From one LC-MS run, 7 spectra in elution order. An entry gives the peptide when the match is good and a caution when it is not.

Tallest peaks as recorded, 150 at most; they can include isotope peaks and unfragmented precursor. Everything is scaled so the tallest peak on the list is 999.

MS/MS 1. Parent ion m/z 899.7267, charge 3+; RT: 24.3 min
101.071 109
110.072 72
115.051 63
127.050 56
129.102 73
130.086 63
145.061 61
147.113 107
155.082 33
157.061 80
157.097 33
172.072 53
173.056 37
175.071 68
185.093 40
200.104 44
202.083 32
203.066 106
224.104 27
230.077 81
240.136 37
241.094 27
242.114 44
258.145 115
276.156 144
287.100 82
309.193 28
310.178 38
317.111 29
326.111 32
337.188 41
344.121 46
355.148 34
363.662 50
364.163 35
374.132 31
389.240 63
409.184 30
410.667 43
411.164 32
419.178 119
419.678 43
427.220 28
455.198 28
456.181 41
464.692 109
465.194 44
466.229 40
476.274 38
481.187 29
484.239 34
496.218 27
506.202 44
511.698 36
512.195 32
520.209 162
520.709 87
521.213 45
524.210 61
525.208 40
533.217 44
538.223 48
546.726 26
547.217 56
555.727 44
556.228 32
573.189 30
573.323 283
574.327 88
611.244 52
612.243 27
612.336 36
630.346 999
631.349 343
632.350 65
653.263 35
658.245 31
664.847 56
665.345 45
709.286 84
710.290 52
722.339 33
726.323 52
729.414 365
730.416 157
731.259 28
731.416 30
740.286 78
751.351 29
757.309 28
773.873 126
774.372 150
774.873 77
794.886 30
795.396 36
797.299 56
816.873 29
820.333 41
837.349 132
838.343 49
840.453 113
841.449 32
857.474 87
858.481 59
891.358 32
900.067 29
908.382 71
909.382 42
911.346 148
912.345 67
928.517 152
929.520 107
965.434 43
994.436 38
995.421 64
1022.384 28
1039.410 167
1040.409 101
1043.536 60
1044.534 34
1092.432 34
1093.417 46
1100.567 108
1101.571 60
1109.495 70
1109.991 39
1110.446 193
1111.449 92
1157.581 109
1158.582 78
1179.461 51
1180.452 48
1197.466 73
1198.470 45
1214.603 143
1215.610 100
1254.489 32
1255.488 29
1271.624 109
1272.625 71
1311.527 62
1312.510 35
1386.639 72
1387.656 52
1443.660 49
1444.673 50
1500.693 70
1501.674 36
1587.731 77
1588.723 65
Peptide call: SDPSHSEGNQASGGN[+0.9840]GGGGDAQVGPSIEK
Match confidence: fairly confident
Elemental formula: C106H165N35O48
Calculated monoisotopic mass: 2696.1546 Da
Protein match: Protein aubergine (aub, O76922)
Protein positions: 36-64
Order taken from the database: S1-D2, P3-H5
Assigned peaks:
mz,ion
630.35,y6
729.41,y7
631.35,y6 isotope
573.32,y5
1110.45,b11
1039.41,b10
520.21,b10^2+
730.42,y7 isotope
928.52,y9
911.35,b9
276.16,y2
1214.60,y13
258.15,y2-H2O
840.45,y8-NH3
101.07,Q immonium
1157.58,y12
1271.62,y14
1100.57,y11
147.11,y1
929.52,y9 isotope
203.07,b2
1040.41,b10 isotope
1215.61,y13 isotope
1111.45,b11 isotope
574.33,y5 isotope
520.71,b10^2+ isotope
857.47,y8
287.10,internal GGN[+0.9840]G
230.08,internal GGN[+0.9840]
1158.58,y12 isotope
740.29,b7
1587.73,y18
129.10,y1-H2O
1197.47,b12
110.07,H immonium
1386.64,y15
1272.63,y14 isotope
1500.69,y17
175.07,a2
912.35,b9 isotope
632.35,y6 2nd isotope
1588.72,y18 isotope
115.05,internal GG
130.09,y1-NH3
389.24,y3
1311.53,b14
524.21,b5
145.06,internal SG
1101.57,y11 isotope
1043.54,y10
858.48,y8 isotope
797.30,b8
127.05,internal SG-H2O
547.22,b11-NH3^2+
172.07,internal GN
611.24,b6
1179.46,b12-H2O
1444.67,y16 isotope
1443.66,y16
538.22,internal PSHSE
1093.42,b11-NH3
1198.47,b12 isotope
521.21,b10^2+ 2nd isotope
555.73,b11^2+
506.20,b5-H2O
200.10,internal QA
242.11,internal GPS
456.18,b9^2+
185.09,internal PS
476.27,y4
173.06,internal GN[+0.9840]
511.70,b10-NH3^2+
612.34,y6-H2O
1092.43,b11-H2O
1044.53,y10 isotope
155.08,internal GP
722.34,y16^2+
157.10,internal VG
202.08,internal SGG
411.16,internal HSEG
556.23,b11^2+ isotope
1254.49,b13
841.45,y8-NH3 isotope
409.18,internal PSHS
731.42,y7 2nd isotope
317.11,internal SGGN[+0.9840]
1255.49,b13 isotope
1022.38,b10-NH3
427.22,internal PSIE
612.24,b6 isotope
224.10,internal GPS-H2O
496.22,a5
546.73,b11-H2O^2+

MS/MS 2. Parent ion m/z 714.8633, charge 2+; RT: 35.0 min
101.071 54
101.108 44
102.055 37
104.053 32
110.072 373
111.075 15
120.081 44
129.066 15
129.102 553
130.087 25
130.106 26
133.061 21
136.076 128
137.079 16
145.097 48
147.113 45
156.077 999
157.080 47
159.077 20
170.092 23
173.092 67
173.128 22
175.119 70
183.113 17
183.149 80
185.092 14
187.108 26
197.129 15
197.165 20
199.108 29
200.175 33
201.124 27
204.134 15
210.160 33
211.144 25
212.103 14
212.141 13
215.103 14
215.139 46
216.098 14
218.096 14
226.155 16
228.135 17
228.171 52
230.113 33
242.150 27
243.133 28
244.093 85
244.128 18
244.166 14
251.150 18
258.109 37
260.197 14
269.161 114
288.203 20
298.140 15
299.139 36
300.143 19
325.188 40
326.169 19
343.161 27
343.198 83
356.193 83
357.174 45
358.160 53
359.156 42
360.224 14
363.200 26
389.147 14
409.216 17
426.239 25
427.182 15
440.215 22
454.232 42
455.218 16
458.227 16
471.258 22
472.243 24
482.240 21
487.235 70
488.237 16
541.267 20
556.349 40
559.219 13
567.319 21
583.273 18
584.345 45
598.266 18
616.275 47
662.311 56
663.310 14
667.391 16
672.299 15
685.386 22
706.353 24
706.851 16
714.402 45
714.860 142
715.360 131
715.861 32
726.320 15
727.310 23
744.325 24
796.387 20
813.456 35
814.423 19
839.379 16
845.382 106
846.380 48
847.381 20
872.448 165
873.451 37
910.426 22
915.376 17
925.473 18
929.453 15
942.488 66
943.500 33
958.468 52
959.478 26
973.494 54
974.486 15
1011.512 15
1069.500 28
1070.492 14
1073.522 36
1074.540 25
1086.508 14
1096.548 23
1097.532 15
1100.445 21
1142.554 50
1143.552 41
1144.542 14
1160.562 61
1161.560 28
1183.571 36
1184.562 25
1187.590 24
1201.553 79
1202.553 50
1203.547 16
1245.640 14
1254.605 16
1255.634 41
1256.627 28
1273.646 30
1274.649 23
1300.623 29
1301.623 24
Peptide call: KVDQLTQEMSIH
Match confidence: confident
Elemental formula: C60H101N17O21S
Calculated monoisotopic mass: 1427.7079 Da
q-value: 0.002
Cleavage: one end was not made by the enzyme
Order taken from the database: none
Assigned peaks:
mz,ion
156.08,y1
110.07,H immonium
714.86,precursor^2+
715.36,precursor^2+ isotope
269.16,y2
845.38,y7
244.09,internal DQ
356.19,y3
343.20,b3
1201.55,y10
487.24,y4
942.49,b8
1160.56,b10
101.07,Q immonium
958.47,y8
228.17,b2
1142.55,b10-H2O
1202.55,y10 isotope
846.38,y7 isotope
157.08,y1 isotope
616.28,y5
215.14,internal LT
584.35,b5
101.11,a1
359.16,internal TQE
454.23,b4-NH3
1143.55,b10-H2O isotope
1255.63,b11-H2O
556.35,a5
325.19,b3-H2O
102.06,E immonium
258.11,internal QE
1073.52,b9
230.11,internal TQ
943.50,b8 isotope
210.16,b2-H2O
200.18,a2
715.86,precursor^2+ 2nd isotope
104.05,M immonium
1273.65,b11
1300.62,y11
1069.50,y9-NH3
1256.63,b11-H2O isotope
1161.56,b10 isotope
201.12,internal SI
343.16,internal VDQ
242.15,internal QL
959.48,y8 isotope
187.11,internal VD-CO
211.14,b2-NH3
706.35,precursor-NH3^2+
1301.62,y11 isotope
472.24,internal LTQE
1274.65,b11 isotope
727.31,y6-NH3
173.13,internal SI-CO
685.39,b6
471.26,b4
567.32,b5-NH3
847.38,y7 2nd isotope
326.17,b3-NH3
598.27,y5-H2O
251.15,y2-H2O
183.11,internal SI-H2O
458.23,internal DQLT
706.85,precursor-NH3^2+ isotope
1203.55,y10 2nd isotope
488.24,y4 isotope
197.13,internal LT-H2O
111.08,H immonium isotope
726.32,y6-H2O
212.10,internal TQ-H2O
215.10,internal VD
389.15,internal QEM
216.10,internal DQ-CO

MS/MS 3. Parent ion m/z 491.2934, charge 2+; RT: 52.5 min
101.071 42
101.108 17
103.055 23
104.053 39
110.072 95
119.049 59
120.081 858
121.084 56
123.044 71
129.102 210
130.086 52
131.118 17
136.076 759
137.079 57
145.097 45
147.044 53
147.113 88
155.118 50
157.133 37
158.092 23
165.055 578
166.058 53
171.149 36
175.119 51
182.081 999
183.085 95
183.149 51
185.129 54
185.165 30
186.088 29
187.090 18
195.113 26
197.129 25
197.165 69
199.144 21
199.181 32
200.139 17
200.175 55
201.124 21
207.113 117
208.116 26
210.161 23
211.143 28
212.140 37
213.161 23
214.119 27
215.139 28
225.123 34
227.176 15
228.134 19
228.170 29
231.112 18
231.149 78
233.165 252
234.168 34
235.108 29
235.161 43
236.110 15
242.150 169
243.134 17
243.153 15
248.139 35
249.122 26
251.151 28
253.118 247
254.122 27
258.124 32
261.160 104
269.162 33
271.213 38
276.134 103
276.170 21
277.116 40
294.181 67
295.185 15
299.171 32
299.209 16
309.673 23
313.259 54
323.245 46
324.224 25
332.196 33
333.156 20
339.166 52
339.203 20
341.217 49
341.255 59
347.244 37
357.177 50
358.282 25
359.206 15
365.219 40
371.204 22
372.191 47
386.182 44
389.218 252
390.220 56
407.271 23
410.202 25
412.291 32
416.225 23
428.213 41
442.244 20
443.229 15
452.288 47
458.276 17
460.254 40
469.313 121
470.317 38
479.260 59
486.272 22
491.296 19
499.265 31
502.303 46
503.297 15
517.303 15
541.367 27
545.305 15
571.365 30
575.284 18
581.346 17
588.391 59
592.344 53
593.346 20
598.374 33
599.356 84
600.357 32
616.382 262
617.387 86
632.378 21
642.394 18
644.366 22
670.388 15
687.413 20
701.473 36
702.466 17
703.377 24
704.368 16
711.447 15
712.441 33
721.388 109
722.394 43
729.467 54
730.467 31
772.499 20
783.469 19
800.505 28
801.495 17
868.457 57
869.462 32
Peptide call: KVIQFLAY
Match confidence: confident
Elemental formula: C49H76N10O11
Calculated monoisotopic mass: 980.5695 Da
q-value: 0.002
Cleavage: one end was not made by the enzyme
Order taken from the database: K1-V2
Assigned peaks:
mz,ion
182.08,y1
120.08,F immonium
136.08,Y immonium
616.38,b5
389.22,internal IQF
233.17,internal FL-CO
253.12,y2
242.15,internal IQ
469.31,b4
261.16,internal FL
276.13,internal QF
183.09,y1 isotope
617.39,b5 isotope
599.36,b5-NH3
588.39,a5
341.26,b3
137.08,Y immonium isotope
121.08,F immonium isotope
390.22,internal IQF isotope
200.18,a2
313.26,a3
729.47,b6
185.13,internal LA
341.22,internal VIQ
452.29,b4-NH3
502.30,internal IQFL
323.25,b3-H2O
235.16,b4^2+
101.07,Q immonium
460.25,internal QFLA
470.32,b4 isotope
157.13,internal LA-CO
701.47,a6
248.14,internal QF-CO
234.17,internal FL-CO isotope
712.44,b6-NH3
332.20,internal FLA
598.37,b5-H2O
600.36,b5-NH3 isotope
730.47,b6 isotope
185.17,internal VI-CO
228.17,b2
235.11,y2-H2O
800.51,b7
211.14,b2-NH3
254.12,y2 isotope
210.16,b2-H2O
213.16,internal VI
783.47,b7-NH3
101.11,a1
243.15,internal IQ isotope

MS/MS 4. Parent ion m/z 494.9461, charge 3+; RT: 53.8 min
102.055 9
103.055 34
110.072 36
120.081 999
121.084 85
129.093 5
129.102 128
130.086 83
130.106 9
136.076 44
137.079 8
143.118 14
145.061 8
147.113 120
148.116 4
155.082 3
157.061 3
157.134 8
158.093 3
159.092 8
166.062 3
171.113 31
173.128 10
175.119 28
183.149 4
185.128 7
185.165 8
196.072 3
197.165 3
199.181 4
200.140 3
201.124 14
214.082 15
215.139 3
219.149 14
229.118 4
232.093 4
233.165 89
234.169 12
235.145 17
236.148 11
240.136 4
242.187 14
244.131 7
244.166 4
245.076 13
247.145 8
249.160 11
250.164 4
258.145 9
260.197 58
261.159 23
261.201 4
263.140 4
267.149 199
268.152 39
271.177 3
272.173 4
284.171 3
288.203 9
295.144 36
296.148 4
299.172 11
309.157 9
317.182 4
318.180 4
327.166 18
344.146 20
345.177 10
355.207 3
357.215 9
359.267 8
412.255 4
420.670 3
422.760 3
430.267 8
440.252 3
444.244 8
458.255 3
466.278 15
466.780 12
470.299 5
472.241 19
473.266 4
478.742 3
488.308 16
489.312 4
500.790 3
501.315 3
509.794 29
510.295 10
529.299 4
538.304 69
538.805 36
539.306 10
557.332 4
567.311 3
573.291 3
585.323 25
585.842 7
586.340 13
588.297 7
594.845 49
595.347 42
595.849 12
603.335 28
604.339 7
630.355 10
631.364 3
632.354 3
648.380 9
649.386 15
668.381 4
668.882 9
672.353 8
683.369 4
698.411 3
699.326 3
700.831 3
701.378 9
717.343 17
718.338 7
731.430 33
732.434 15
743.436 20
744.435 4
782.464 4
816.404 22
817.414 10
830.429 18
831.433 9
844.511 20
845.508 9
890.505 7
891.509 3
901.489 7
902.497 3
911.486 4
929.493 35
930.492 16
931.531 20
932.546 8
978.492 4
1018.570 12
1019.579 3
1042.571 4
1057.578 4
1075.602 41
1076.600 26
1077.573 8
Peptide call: FFLGSSLKDEVLK
Match confidence: confident
Elemental formula: C70H111N15O20
Calculated monoisotopic mass: 1481.8130 Da
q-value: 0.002
Protein match: Small ribosomal subunit protein uS5 (RpS2, P31009)
Protein positions: 79-91
Cleavage: one end was not made by the enzyme
Order taken from the database: none
Assigned peaks:
mz,ion
120.08,F immonium
267.15,a2
129.10,y1-H2O
147.11,y1
233.17,internal FL-CO
121.08,F immonium isotope
130.09,y1-NH3
538.30,y10^2+
260.20,y2
594.85,y11^2+
595.35,y11^2+ isotope
1075.60,y10
268.15,a2 isotope
538.81,y10^2+ isotope
295.14,b2
731.43,y6
171.11,internal LG
509.79,y9^2+
603.34,y5
1076.60,y10 isotope
585.32,y5-H2O
261.16,internal FL
844.51,y7
344.15,internal DEV
472.24,internal KDEV
488.31,y4
214.08,internal GSS-H2O
466.28,y8^2+
732.43,y6 isotope
242.19,y2-H2O
201.12,internal SL
143.12,internal LG-CO
245.08,internal DE
595.85,y11^2+ 2nd isotope
466.78,y8^2+ isotope
234.17,internal FL-CO isotope
1018.57,y9
173.13,internal SL-CO
345.18,internal LGSS
539.31,y10^2+ 2nd isotope
510.30,y9^2+ isotope
258.15,internal LGS
357.22,y6-H2O^2+
130.11,y1-H2O isotope
102.06,E immonium
845.51,y7 isotope
359.27,y3
444.24,internal SLKD
145.06,internal GS
244.13,internal KD
604.34,y5 isotope
585.84,y11-H2O^2+
470.30,y4-H2O
229.12,internal EV
148.12,y1 isotope
529.30,y10-H2O^2+
261.20,y2 isotope
489.31,y4 isotope
668.38,y12^2+
318.18,internal FLG
296.15,b2 isotope
232.09,internal GSS
240.14,internal LGS-H2O
978.49,b9-NH3
1019.58,y9 isotope
500.79,y9-H2O^2+
422.76,y7^2+

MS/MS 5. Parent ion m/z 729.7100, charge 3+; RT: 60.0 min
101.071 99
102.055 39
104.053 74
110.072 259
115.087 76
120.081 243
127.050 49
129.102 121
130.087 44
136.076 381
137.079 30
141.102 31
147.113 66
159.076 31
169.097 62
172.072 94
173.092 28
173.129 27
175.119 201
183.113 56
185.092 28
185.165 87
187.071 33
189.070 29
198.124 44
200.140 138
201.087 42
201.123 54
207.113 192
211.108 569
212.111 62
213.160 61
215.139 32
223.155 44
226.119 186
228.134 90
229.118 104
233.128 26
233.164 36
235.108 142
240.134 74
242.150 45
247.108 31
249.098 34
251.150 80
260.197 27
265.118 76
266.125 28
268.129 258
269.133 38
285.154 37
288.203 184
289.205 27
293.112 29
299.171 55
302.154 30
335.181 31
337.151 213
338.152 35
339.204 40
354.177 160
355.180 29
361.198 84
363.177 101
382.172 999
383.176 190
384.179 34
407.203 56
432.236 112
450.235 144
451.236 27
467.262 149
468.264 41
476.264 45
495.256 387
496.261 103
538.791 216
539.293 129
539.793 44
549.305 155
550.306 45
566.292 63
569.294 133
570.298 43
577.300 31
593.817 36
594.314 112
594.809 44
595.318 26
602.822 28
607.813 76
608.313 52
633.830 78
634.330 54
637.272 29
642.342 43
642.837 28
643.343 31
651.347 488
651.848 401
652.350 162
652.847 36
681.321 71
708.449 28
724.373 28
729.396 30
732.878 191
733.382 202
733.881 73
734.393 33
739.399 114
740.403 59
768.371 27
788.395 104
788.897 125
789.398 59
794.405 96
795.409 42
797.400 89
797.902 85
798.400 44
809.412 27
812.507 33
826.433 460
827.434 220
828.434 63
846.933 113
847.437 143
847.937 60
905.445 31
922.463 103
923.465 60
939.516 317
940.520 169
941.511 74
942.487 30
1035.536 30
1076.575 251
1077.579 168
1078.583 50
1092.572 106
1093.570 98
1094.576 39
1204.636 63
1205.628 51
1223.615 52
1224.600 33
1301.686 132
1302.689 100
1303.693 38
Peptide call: LN[-17.0265]GNLVEYPQHLSGLHAWR
Match confidence: tentative
Next best: LNGN[-17.0265]LVEYPQHLSGLHAWR (doubtful)
Same sequence; the site is what is uncertain.
Assigned peaks (best match):
mz,ion
382.17,b4
211.11,b2
651.35,y11^2+
826.43,y7
651.85,y11^2+ isotope
495.26,b5
136.08,Y immonium
939.52,y8
110.07,H immonium
268.13,b3
1076.58,y9
827.43,y7 isotope
538.79,y9^2+
733.38,y12^2+ isotope
175.12,y1
732.88,y12^2+
383.18,b4 isotope
226.12,internal PQ
940.52,y8 isotope
1077.58,y9 isotope
652.35,y11^2+ 2nd isotope
354.18,a4
467.26,a5
847.44,y14^2+ isotope
200.14,internal NL-CO
569.29,y4
1301.69,y11
539.29,y9^2+ isotope
788.90,y13-H2O^2+ isotope
739.40,y6
846.93,y14^2+
432.24,y3
229.12,internal VE
788.40,y13-H2O^2+
496.26,b5 isotope
363.18,internal PQH
1302.69,y11 isotope
101.07,Q immonium
172.07,internal GN
228.13,internal NL
797.40,y13^2+
185.17,internal LV-CO
797.90,y13^2+ isotope
361.20,y2
251.15,internal HL
265.12,internal EY-CO
240.13,a3
733.88,y12^2+ 2nd isotope
1204.64,y10
828.43,y7 2nd isotope
212.11,b2 isotope
213.16,internal LV
847.94,y14^2+ 2nd isotope
740.40,y6 isotope
789.40,y13-H2O^2+ 2nd isotope
183.11,a2
201.12,internal LS
1078.58,y9 2nd isotope
476.26,internal PQHL
198.12,internal PQ-CO
223.16,internal HL-CO
539.79,y9^2+ 2nd isotope
798.40,y13^2+ 2nd isotope
642.34,y11-H2O^2+
570.30,y4 isotope
468.26,a5 isotope
102.06,E immonium
269.13,b3 isotope
1303.69,y11 2nd isotope
285.15,y4^2+
593.82,y10-H2O^2+
652.85,y11^2+ 3rd isotope
384.18,b4 2nd isotope
577.30,b6-NH3
905.45,b17-NH3^2+
137.08,Y immonium isotope
355.18,a4 isotope
293.11,internal EY
266.13,internal QH
602.82,y10^2+
173.13,internal LS-CO
809.41,y7-NH3

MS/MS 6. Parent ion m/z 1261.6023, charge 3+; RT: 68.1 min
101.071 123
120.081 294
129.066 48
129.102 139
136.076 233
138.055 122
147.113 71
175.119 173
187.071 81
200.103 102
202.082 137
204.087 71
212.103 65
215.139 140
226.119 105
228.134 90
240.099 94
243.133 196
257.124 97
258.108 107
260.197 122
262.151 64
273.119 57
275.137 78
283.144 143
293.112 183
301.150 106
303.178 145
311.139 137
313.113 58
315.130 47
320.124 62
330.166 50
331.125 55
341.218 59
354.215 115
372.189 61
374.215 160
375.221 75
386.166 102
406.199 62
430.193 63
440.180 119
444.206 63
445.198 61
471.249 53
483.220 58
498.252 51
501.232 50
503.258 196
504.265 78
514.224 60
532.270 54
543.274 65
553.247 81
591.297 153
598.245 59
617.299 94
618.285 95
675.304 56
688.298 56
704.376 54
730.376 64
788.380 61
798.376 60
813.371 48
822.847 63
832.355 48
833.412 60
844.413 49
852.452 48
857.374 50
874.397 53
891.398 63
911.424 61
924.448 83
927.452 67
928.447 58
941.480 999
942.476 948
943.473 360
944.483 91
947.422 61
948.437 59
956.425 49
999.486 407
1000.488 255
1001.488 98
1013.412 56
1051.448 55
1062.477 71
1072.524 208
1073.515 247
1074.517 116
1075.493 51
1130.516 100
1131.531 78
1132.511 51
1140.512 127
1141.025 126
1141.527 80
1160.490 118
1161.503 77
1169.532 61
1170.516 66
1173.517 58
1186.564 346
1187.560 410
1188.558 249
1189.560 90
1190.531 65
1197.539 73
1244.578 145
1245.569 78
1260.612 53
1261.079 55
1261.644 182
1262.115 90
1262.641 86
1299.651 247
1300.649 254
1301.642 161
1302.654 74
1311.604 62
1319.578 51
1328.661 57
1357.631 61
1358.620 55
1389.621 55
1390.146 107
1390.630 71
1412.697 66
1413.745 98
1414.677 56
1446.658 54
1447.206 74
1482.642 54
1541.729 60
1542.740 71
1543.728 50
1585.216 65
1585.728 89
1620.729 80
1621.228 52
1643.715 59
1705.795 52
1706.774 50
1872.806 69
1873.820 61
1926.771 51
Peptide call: IESNVANYLGEAGALPQKWEEYEQNDEISEDIK selected as M+1
Match confidence: leaning
Next best: IESNVAN[+0.9840]YLGEAGALPQKWEEYEQNDEISEDIK (doubtful)
The extra dalton could be deamidation or an isotope peak.
Assigned peaks (best match):
mz,ion
136.08,Y immonium
243.13,b2
591.30,y5
1244.58,b12-NH3
215.14,a2
129.10,y1-H2O
1140.51,y18^2+
101.07,Q immonium
260.20,y2
147.11,y1
1062.48,y9
1190.53,y10
543.27,b5
444.21,b4
891.40,b8
833.41,y7
948.44,y8
1173.52,y10-NH3
1389.62,y24^2+
1482.64,y12
704.38,y6
874.40,b8-NH3
1319.58,y11
330.17,b3

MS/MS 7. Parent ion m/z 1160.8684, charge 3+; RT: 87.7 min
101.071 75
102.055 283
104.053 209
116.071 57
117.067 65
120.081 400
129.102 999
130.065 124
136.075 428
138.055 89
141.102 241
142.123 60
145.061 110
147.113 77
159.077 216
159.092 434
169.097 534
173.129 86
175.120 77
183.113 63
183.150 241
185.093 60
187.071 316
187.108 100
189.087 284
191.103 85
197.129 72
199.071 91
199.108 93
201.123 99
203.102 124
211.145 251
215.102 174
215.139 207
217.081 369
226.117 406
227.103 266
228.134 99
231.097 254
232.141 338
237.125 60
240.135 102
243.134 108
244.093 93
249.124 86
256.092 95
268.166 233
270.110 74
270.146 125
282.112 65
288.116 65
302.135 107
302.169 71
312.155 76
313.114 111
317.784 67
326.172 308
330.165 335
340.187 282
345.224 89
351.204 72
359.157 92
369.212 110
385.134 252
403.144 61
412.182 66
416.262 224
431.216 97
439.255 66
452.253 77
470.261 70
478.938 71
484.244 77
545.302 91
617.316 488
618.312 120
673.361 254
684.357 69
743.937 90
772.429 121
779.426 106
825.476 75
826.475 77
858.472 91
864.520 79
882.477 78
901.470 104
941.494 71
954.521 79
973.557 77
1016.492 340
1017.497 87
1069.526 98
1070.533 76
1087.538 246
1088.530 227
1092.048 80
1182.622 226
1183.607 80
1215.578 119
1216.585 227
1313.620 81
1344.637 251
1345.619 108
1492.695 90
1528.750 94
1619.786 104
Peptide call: KINIDQIEDIQDDMADMFEQ[+0.9840]ADEVQEALGR
Match confidence: leaning
Next best: KINIDQIEDIQDDMADMFEQADEVQEALGR selected as M+1 (doubtful); KINIDQIEDIQ[+0.9840]DDMADMFEQADEVQEALGR (doubtful)
Protein match: Charged multivesicular body protein 5 (Vps60, Q9VVI9)
Protein positions: 122-151
Assigned peaks (best match):
mz,ion
120.08,F immonium
1016.49,y9
232.14,y2
102.06,E immonium
673.36,y6
1087.54,y10
1216.59,y11
1182.62,b10
416.26,y4
104.05,M immonium
772.43,y7
1345.62,y12
901.47,y8
1069.53,y10-H2O
545.30,y5
1492.70,y13
345.22,y3
1017.50,y9 isotope
954.52,b8
175.12,y1
826.48,b7 isotope
1070.53,y10-H2O isotope
101.07,Q immonium
825.48,b7
470.26,internal IDQI

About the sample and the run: Origin (species): Drosophila melanogaster. The study asks how piRNA precursors from dual-strand clusters in Drosophila ovaries are exported from the nucleus, and identifies Bootlegger and Nxf3 as required factors. Nxf3 was immunoprecipitated from wild-type ovaries and its co-purifying proteins were identified by mass spectrometry. Protease for the digest: trypsin. Fragmentation: HCD; instrument: Q Exactive HF.